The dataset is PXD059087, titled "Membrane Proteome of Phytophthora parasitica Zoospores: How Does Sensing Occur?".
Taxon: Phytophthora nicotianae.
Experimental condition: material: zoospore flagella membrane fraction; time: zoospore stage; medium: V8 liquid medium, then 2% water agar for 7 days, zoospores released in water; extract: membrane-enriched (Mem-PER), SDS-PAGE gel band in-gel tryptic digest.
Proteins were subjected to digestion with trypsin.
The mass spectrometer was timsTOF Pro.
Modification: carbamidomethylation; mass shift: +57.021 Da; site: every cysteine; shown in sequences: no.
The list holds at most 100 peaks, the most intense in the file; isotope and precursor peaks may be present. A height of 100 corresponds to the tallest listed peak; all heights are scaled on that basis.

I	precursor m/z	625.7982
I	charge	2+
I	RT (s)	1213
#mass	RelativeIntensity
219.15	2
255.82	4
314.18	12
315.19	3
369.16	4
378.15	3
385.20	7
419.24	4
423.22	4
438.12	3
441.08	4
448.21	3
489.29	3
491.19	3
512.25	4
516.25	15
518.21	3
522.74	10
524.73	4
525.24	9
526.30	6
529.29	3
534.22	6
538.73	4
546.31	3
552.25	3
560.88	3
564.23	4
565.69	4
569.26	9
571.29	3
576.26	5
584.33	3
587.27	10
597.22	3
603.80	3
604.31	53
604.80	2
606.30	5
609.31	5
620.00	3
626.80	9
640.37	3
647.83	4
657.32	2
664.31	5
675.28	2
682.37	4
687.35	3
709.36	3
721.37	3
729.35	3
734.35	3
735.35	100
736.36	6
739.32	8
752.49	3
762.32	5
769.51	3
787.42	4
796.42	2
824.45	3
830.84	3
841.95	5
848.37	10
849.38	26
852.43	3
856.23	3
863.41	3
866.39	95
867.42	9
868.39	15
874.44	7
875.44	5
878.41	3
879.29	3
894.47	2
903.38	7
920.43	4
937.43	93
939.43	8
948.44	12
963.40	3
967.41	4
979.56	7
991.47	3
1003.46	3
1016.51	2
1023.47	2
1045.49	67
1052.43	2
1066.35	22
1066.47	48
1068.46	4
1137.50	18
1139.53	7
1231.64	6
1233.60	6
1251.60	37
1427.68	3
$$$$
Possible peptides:
1. LAEAMMDSNIR | 0.99
PTMs: none; Formula: C50H87N15O18S2; Precursor error: +1.9 ppm; Share of listed intensity explained: 52%; Cleavages seen: 8 of 10; Measured neutral mass: 1249.582 Da; Order taken from the database: S8-N9, I10-R11
Labelled peaks: y6 = 735.35; y7 = 866.39; y8 = 937.43; y5 = 604.31; y9 = 1066.47; y7-NH3 = 849.38; y10 = 1137.50; b5 = 516.25; b3 = 314.18; y7-H2O = 848.37; y10 2+ = 569.26; b4 = 385.20; y6 isotope = 736.36; b7 = 762.32; y9-H2O 2+ = 524.73; b9 = 963.40; y4 = 489.29